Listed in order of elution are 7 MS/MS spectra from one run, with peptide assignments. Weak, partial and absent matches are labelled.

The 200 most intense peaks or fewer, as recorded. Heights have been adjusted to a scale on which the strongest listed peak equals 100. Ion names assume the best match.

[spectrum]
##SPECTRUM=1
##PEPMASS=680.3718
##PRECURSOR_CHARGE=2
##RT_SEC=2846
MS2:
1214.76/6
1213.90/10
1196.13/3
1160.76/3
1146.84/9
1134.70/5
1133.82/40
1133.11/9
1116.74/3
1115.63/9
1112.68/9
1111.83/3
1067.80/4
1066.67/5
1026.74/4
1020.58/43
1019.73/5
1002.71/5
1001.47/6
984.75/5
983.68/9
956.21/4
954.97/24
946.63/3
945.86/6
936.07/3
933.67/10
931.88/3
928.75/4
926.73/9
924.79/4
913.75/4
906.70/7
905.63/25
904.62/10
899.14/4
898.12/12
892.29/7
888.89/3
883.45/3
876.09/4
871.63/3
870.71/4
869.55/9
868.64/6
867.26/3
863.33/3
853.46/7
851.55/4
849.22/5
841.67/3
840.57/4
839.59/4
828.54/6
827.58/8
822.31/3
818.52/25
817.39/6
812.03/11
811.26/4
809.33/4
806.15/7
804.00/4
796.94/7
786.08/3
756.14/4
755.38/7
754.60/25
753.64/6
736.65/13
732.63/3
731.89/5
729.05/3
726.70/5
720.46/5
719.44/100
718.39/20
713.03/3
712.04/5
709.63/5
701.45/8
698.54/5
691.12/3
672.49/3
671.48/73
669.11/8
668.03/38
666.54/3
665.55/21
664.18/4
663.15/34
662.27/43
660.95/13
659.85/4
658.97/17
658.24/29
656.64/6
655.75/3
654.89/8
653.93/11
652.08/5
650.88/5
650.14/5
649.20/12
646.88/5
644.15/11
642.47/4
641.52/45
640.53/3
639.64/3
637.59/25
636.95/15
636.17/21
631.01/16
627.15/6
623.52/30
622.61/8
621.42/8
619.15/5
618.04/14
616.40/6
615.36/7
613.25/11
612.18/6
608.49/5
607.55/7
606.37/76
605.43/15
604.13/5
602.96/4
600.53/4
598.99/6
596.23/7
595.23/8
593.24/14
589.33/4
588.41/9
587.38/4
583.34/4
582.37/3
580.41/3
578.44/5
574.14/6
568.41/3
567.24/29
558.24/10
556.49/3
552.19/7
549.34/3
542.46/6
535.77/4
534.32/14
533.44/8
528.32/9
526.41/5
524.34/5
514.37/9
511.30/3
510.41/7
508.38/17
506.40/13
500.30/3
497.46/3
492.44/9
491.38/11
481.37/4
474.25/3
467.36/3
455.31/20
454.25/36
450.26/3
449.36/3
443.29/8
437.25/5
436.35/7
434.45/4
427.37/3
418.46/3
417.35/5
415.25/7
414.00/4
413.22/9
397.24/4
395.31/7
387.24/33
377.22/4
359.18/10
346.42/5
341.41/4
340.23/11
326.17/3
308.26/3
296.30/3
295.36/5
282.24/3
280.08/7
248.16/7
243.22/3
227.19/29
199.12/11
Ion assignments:
y_6	719.44
y_5	606.37
prec-18^2+	671.48
b_6	641.52
y_9	1020.58
y_10	1133.82
b_2	227.19
y_8	905.63
b_7	754.60
y_7	818.52
b_7-18	736.65
b_3	340.23
y_4	491.38
b_9	983.68
a_5	514.37
b_8	869.55
y_10-18	1115.63
b_10	1112.68
y_6-18	701.45
y_2	248.16
y_5 isotope	607.55
y_8 isotope	906.70
b_5	542.46
y_10 isotope	1134.70
y_6 isotope	720.46
b_9 isotope	984.75
y_3	377.22
b_8-18	851.55
b_6 isotope	642.47
b_8 isotope	870.71
y_10-18 isotope	1116.74
a_4	427.37
Rank 1: LLLDSVLN[Deamidated]NETK (prob. 60%); or LLLDSVLNN[Deamidated]ETK (prob. 40%)
Protein: Large ribosomal subunit protein uL23m (Tb11.03.0260, Q387G3) | Protein's organism: Trypanosoma brucei

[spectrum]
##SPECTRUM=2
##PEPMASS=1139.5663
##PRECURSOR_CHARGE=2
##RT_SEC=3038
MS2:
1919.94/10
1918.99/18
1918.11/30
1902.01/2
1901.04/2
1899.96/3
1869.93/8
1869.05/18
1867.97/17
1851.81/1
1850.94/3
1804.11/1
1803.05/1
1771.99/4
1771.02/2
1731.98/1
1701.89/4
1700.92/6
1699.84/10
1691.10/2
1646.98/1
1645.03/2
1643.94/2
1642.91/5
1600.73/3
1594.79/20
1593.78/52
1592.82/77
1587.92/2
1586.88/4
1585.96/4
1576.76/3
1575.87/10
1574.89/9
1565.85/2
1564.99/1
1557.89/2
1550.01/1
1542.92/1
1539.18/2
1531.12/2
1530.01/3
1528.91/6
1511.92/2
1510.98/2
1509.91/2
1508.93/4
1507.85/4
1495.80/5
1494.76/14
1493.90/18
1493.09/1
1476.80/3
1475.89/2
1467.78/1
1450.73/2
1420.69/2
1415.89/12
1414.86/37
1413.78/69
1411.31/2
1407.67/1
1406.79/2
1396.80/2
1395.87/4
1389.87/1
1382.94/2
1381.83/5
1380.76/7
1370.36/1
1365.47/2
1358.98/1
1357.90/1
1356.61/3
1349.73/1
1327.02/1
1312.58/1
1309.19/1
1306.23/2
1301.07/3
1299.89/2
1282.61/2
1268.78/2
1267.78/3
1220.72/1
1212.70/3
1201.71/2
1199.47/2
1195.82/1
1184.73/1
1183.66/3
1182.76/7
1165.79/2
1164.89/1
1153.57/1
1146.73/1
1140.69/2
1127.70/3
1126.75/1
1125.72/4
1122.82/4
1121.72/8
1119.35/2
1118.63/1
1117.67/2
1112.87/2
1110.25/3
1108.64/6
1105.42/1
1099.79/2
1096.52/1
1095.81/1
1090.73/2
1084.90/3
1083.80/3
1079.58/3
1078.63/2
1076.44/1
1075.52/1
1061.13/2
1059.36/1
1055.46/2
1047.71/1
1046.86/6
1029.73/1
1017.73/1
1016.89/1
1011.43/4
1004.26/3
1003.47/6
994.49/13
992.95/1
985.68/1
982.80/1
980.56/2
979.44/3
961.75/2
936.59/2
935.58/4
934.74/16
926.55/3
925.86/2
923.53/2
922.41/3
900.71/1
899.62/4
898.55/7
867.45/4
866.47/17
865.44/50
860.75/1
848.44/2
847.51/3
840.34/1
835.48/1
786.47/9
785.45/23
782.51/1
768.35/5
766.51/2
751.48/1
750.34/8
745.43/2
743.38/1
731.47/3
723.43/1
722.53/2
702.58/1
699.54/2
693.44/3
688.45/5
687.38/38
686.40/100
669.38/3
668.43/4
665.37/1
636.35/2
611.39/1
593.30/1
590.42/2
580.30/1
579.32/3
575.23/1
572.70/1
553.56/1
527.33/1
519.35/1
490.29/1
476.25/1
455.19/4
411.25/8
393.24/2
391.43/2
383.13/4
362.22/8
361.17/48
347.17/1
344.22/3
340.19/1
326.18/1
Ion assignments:
y_5	686.40
b_18	1592.82
y_13	1413.78
b_18 isotope	1593.78
b_10	865.44
y_2	361.17
y_5 isotope	687.38
y_13 isotope	1414.86
b_21	1918.11
y_6	785.45
b_21 isotope	1918.99
y_19 isotope	1869.05
b_17	1493.90
y_19	1867.97
b_10 isotope	866.47
y_19^2+	934.74
b_17 isotope	1494.76
y_17	1699.84
b_18-18 isotope	1575.87
b_18-18	1574.89
y_6 isotope	786.47
b_4	411.25
y_2 isotope	362.22
b_9	750.34
b_16	1380.76
y_7	898.55
y_14	1528.91
y_9-17	1108.64
y_17 isotope	1700.92
y_16	1642.91
b_16 isotope	1381.83
y_6-17	768.35
y_9	1125.72
y_7 isotope	899.62
y_13-18	1395.87
y_15 isotope	1586.88
y_5-18	668.43
y_15	1585.96
b_10-18	847.51
y_19-17	1850.94
b_6	579.32
b_21-18	1899.96
b_11	922.41
y_14 isotope	1530.01
b_12	979.44
y_2-17	344.22
b_8	693.44
y_10	1212.70
b_17-17	1476.80
y_11 isotope	1301.07
b_7	636.35
y_11	1299.89
y_16 isotope	1643.94
b_12 isotope	980.56
b_11 isotope	923.53
b_9 isotope	751.48
y_19-17 isotope	1851.81
y_9 isotope	1126.75
b_6 isotope	580.30
Rank 1: VSSHPAGGGN[Deamidated]GGSSNLLVPLDWR (prob. 99%)
Formula: C98H152N30O33 | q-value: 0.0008 | Protein: 50S ribosomal protein L2, putative (Tb05.27M3.500, Q57Z57) | Protein's organism: Trypanosoma brucei | Residues the ladder does not order: V1-H4, P5-A6, N15-L16, P19-D21, W22-R23

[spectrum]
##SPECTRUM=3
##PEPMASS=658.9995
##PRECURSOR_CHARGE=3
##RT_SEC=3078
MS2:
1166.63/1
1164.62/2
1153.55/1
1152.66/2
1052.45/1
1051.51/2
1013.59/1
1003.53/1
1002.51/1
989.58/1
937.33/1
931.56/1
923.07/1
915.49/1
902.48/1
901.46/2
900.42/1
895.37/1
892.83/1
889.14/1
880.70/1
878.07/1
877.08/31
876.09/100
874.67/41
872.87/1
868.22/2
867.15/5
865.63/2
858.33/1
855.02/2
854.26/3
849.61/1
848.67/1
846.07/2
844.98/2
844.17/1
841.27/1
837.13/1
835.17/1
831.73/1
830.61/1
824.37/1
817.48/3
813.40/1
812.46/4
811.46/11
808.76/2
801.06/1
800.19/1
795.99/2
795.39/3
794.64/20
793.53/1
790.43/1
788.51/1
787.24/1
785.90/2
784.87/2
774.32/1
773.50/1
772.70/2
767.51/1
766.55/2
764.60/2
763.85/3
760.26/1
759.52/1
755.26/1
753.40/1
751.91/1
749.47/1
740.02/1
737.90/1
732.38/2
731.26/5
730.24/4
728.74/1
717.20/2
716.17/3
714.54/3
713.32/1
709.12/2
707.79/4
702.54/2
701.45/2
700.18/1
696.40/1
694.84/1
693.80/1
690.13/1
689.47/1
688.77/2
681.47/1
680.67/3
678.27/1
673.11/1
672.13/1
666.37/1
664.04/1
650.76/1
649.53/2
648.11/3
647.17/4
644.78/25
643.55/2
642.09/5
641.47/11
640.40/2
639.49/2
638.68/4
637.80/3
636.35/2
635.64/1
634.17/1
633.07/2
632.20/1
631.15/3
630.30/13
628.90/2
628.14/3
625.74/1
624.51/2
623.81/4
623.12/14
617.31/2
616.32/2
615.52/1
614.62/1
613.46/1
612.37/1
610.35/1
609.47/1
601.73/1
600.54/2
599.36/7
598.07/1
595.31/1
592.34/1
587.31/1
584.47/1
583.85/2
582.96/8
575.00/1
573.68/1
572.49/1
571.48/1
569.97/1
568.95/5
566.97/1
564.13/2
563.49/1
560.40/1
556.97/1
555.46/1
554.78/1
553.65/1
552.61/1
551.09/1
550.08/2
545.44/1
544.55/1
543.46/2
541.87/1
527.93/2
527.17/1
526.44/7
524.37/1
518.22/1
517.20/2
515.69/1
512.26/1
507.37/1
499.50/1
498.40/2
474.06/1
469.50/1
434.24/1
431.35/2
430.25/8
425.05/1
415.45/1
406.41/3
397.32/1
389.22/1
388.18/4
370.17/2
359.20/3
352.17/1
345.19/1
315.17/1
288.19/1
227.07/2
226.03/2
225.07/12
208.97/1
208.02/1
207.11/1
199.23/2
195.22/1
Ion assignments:
y_15^2+	876.09
y_14^2+	794.64
b_11-17^2+	623.12
y_16^3+	630.30
b_2	225.07
y_7	811.46
b_10^2+	582.96
b_9^2+	526.44
y_5	599.36
b_3	388.18
y_7 isotope	812.46
y_6	714.54
y_4	498.40
b_9	1051.51
b_5	616.32
y_5 isotope	600.54
b_9 isotope	1052.45
b_3 isotope	389.22
y_4 isotope	499.50
Rank 1: SHYEVDIANLPDTPLIR + a sodium ion in place of a proton (+21.982 Da) (site open) (prob. 90%)
Protein: Uncharacterized protein (Tb05.45E22.420, Q57Z37) | Protein's organism: Trypanosoma brucei

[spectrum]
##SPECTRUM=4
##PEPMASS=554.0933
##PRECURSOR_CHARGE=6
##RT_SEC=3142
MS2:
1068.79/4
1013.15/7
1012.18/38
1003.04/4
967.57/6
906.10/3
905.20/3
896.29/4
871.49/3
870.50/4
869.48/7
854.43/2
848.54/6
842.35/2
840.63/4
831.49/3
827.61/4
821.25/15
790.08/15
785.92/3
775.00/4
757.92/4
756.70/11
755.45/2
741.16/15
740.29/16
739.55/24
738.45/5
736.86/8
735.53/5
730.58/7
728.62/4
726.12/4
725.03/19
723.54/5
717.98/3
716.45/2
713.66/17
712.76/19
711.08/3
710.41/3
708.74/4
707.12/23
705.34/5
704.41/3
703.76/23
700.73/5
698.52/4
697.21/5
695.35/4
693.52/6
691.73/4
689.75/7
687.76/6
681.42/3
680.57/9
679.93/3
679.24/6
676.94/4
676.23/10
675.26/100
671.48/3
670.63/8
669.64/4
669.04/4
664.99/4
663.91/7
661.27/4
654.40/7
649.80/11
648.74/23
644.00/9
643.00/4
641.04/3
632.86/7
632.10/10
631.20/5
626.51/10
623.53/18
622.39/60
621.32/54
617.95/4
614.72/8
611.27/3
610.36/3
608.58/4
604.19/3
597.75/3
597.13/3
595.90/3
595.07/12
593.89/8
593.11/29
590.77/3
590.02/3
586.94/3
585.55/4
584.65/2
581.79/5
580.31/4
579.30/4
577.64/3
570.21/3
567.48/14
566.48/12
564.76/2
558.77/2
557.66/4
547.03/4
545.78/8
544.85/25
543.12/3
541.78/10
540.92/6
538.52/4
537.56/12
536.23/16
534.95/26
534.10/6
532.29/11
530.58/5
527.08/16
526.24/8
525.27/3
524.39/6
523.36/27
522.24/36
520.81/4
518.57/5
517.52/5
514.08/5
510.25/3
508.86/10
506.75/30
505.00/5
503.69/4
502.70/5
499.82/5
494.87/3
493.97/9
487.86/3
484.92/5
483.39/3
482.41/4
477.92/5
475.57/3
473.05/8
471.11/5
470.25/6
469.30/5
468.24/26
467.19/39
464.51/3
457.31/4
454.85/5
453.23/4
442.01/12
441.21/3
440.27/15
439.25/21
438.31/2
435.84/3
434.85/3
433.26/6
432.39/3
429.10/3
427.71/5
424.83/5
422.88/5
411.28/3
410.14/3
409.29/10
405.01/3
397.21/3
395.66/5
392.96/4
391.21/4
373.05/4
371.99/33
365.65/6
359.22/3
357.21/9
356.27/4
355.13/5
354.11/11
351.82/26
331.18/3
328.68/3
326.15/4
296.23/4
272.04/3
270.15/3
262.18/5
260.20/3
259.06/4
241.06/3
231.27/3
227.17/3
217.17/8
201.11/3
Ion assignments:
b_18^2+	1012.18
y_10^2+	593.11
b_13^2+	740.29
b_14^2+	790.08
y_14^2+	821.25
y_8^2+	508.86
b_11^2+	626.51
b_8^2+	473.05
y_7	869.48
y_5	654.40
b_4	470.25
y_7 isotope	870.50
y_6	755.45
Rank 1: FAHNPYVDPDGVEVTEVDIAPFNTHEQIK plus a calcium ion in place of two protons (+37.947 Da), site not determined (prob. 90%)
Protein: Uncharacterized protein (Tb10.70.7650, Q38CI0) | Protein's organism: Trypanosoma brucei

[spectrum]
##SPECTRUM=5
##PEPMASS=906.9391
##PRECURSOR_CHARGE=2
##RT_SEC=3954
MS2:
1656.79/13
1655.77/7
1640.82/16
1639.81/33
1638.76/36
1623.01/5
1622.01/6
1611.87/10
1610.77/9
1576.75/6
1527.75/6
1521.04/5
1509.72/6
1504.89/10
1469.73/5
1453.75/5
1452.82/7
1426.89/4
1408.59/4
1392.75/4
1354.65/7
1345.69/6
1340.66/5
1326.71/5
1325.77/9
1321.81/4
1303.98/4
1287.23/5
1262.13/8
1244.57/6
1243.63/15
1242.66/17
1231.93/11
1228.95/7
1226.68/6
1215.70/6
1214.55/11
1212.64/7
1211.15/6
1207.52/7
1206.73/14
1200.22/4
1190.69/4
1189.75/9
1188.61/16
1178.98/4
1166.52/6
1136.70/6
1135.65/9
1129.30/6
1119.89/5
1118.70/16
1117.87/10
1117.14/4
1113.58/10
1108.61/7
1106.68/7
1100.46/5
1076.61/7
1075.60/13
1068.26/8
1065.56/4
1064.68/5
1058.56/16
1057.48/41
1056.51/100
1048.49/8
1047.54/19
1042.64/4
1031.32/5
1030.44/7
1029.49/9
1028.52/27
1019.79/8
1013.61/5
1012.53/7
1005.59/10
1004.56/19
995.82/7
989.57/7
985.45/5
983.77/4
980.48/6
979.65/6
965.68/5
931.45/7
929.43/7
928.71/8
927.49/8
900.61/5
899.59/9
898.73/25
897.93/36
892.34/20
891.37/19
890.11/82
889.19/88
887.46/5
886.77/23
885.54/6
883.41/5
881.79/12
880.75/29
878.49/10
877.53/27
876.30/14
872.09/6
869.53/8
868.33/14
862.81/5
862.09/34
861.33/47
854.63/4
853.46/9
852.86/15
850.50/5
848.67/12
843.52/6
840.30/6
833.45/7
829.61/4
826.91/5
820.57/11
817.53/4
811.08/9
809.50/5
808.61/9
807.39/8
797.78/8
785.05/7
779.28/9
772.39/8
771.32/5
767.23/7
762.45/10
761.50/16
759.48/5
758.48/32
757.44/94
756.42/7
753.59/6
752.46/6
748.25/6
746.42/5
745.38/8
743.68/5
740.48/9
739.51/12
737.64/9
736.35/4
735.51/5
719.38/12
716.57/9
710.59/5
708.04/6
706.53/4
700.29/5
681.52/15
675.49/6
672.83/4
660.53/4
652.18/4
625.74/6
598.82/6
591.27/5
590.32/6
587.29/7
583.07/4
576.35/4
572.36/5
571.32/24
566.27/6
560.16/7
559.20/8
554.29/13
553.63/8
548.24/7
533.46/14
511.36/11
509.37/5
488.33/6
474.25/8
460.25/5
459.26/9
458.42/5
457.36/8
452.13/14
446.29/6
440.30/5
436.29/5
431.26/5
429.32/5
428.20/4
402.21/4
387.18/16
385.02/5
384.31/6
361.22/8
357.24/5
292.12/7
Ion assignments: none
Rank 1: not identified

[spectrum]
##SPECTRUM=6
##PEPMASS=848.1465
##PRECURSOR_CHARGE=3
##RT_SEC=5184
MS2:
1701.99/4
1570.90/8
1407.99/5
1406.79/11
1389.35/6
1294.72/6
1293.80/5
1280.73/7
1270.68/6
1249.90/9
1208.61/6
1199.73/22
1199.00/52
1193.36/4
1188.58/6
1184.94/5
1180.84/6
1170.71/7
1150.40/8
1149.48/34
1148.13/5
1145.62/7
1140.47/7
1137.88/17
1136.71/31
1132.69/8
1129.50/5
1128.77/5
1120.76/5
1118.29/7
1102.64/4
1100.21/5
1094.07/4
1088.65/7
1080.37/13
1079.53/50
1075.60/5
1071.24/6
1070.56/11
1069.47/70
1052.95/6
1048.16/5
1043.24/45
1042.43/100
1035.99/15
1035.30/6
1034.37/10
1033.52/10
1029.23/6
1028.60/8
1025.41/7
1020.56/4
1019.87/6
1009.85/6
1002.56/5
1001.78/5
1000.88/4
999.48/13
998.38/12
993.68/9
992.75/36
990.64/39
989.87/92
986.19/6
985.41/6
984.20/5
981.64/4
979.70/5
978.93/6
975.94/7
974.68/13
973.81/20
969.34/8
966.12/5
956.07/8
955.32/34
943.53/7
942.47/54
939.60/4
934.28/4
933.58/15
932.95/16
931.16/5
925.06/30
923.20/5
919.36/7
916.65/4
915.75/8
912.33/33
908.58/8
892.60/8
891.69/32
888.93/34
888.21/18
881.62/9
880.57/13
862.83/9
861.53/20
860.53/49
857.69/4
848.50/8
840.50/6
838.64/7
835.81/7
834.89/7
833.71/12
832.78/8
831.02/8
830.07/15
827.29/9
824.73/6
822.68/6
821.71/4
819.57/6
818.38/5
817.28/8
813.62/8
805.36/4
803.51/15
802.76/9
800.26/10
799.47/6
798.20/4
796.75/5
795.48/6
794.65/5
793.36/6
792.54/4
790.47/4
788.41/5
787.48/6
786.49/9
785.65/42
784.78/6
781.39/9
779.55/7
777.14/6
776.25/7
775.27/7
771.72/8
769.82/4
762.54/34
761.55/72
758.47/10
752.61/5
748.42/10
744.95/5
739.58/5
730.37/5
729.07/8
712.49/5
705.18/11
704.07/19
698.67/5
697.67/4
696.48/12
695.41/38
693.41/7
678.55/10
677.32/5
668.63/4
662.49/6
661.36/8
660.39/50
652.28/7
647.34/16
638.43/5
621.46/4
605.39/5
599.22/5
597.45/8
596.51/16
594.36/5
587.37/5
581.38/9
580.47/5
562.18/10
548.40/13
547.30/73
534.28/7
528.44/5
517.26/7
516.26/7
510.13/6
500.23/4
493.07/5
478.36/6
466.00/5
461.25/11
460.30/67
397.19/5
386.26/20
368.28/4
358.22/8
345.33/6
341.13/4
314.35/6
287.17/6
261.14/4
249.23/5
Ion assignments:
b_20^2+	1042.43
b_19-18^2+	989.87
y_5	547.30
y_7	761.55
y_4	460.30
b_18^2+	942.47
b_23^2+	1199.00
y_6	660.39
y_20^2+	1079.53
y_8	860.53
b_15^2+	785.65
b_7	695.41
b_22^2+	1149.48
y_7 isotope	762.54
b_17^2+	891.69
y_10	1136.71
y_8 isotope	861.53
b_4	386.26
b_14^2+	704.07
y_10 isotope	1137.88
b_13^2+	647.34
y_5 isotope	548.40
b_9	880.57
b_7 isotope	696.48
b_14	1406.79
y_4 isotope	461.25
y_11	1249.90
b_9 isotope	881.62
y_6 isotope	661.36
b_3	287.17
y_3	345.33
b_14 isotope	1407.99
Rank 1: TANVPIVGQN[Deamidated]GQLLYLVTLSDVVK (prob. 75%); or TANVPIVGQNGQ[Deamidated]LLYLVTLSDVVK (prob. 10%)
Protein: Inosine-5'-monophosphate dehydrogenase (Tb05.1P6.110, Q57ZS7) | Protein's organism: Trypanosoma brucei

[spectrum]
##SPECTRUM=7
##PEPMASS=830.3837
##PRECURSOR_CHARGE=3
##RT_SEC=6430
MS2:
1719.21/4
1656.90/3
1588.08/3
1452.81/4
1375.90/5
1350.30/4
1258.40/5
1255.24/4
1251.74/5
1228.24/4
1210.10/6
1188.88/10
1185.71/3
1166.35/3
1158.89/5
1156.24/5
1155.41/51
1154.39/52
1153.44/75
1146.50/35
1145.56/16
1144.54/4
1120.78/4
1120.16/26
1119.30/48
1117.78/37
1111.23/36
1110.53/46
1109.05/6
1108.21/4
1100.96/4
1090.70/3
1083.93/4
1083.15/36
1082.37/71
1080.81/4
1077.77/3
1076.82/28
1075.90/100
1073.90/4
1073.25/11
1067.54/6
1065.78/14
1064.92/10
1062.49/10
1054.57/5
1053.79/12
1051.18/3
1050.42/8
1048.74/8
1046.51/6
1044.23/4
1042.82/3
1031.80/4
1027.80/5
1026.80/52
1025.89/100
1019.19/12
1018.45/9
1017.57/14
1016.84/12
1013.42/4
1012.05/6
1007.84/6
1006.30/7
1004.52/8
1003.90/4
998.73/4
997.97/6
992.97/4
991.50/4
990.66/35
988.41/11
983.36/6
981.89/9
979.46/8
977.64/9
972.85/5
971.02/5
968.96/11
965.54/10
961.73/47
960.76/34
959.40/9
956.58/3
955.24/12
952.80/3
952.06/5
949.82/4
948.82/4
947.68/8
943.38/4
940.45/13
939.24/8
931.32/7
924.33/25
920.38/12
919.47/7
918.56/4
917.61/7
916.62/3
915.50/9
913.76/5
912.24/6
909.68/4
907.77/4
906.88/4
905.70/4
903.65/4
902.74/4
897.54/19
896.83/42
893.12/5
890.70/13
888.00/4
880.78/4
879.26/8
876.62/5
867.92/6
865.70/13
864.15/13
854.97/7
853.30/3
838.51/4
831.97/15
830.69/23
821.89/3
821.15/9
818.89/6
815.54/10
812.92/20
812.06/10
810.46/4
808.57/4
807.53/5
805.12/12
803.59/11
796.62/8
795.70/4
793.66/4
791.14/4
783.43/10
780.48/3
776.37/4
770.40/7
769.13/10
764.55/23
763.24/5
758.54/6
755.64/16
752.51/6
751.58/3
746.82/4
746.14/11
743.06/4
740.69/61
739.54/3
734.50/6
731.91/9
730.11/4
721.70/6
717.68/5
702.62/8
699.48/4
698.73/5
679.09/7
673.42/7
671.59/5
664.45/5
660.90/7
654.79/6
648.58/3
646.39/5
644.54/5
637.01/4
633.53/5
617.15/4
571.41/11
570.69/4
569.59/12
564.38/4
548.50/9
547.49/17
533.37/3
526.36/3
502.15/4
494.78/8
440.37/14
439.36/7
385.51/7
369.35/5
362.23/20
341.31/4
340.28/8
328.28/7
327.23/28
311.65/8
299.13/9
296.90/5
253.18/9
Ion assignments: none
Rank 1: no reliable match

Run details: The sample was prepared from Trypanosoma brucei brucei TREU927. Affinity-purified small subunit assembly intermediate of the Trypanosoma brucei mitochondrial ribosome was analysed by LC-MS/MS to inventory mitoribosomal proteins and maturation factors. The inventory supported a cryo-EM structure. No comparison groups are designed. Sample conditions: strain: TREU927; material: affinity-purified mitoribosomal small subunit assembly intermediate. The proteins had been digested by trypsin. The mass spectrometer used for acquisition was LTQ Orbitrap Elite. Fragment tolerance: 0.5 m/z.